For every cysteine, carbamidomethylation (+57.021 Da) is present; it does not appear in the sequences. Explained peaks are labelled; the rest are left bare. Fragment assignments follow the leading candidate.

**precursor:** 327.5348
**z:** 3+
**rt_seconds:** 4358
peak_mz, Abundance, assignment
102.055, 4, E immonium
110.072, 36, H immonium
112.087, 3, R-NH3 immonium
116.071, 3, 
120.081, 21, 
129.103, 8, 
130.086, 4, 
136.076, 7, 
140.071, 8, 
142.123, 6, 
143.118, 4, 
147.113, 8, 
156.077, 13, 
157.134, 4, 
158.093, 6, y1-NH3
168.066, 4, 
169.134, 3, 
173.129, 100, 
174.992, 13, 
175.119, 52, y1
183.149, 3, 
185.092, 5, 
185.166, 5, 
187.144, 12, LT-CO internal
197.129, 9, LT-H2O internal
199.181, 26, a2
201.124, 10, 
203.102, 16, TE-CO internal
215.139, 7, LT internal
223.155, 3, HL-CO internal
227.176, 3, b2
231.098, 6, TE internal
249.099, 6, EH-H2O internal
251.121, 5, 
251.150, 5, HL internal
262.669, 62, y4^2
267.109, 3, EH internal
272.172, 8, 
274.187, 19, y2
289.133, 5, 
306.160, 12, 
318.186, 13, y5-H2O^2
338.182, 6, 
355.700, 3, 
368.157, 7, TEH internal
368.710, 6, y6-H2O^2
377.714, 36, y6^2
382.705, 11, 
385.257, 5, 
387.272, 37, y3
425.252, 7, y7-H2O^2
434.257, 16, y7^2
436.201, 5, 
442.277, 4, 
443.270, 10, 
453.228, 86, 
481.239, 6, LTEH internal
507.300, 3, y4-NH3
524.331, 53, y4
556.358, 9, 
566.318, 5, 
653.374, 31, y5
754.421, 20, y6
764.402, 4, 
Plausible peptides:
1) LLTEHLVR (prob. 0.70)
2) ILTEHLVR (prob. 0.30)
I/L variants: identical fragment masses.

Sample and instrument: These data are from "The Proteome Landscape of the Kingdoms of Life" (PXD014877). Recorded for this sample: organism: Gallus gallus; fraction: high-pH fraction 7. The peptides come from proteins digested with trypsin. Which instrument and fragmentation? Q Exactive and HCD.